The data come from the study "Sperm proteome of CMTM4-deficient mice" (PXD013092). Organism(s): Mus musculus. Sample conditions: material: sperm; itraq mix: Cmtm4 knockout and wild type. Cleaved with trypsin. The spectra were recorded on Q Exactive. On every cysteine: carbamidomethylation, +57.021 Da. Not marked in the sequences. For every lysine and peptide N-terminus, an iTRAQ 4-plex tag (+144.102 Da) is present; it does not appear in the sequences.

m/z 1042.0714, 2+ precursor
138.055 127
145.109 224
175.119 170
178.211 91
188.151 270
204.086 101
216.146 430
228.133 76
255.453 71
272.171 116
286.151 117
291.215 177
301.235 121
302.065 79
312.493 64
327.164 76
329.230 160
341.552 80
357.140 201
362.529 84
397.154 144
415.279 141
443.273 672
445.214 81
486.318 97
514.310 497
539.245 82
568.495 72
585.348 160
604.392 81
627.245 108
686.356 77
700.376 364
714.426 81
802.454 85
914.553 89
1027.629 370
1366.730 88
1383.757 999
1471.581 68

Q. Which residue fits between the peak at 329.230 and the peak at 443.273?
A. Measured gap 114.043 versus residue mass 114.043: a match to asparagine (N).

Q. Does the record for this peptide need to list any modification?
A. Negative.

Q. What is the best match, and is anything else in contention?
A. ALNAADPGSDLLSVQALQR
Conf.: 99%
Alternative assignments: -

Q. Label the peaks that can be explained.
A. 145.109 (tag ion); 175.119 (y1); 188.151 (a1); 216.146 (b1); 228.133 (internal LN); 286.151 (y2-NH3); 301.235 (a2); 329.230 (b2); 357.140 (internal DPGS); 415.279 (a3); 443.273 (b3); 486.318 (a4); 514.310 (b4); 585.348 (b5); 700.376 (b6); 714.426 (y6); 1027.629 (y9); 1366.730 (y13-NH3); 1383.757 (y13)

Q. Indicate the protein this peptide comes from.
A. Spectrin alpha chain, erythrocytic 1 (Spta1, P08032), residues 1203 to 1221.

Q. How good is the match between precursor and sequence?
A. m/z (calc) = 1042.0668; error = +4.4 ppm.

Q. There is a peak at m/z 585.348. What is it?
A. The signal at m/z 585.348 corresponds to b5, namely the first 5 residues (ALNAA), charge 1+.